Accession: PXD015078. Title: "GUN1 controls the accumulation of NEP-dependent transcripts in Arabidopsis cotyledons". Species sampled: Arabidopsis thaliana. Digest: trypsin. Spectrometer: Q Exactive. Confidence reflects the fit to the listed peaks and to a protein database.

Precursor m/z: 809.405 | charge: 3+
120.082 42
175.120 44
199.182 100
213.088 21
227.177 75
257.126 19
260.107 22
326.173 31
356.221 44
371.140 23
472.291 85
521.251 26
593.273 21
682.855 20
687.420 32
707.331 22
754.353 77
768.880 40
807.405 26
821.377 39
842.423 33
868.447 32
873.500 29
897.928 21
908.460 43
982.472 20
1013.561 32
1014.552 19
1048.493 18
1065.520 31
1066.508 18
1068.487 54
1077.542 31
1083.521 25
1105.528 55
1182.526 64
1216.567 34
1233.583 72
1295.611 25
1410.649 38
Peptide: LLEMQQFGDTSVGM(ox)WSKPTVR
Confidence: 99%
PTMs: oxidation on M14
Bonds covered: 9 of 20
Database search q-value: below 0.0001
Neutral mass: 2425.193 Da
Residues the ladder does not order: M4-Q6, G8-D9, T10-M14, S16-K17, P18-V20
Peak labels:
199.182	a(2)
472.291	y(4)
227.177	b(2)
175.120	y(1)
356.221	b(3)
120.082	immonium F
768.880	y(14)^2+
842.423	y(15)^2+
687.420	y(6)
1013.561	y(9)-CH4SO
873.500	y(7)
260.107	int MQ
897.928	y(16)-NH3^2+
682.855	y(12)^2+
257.126	int QQ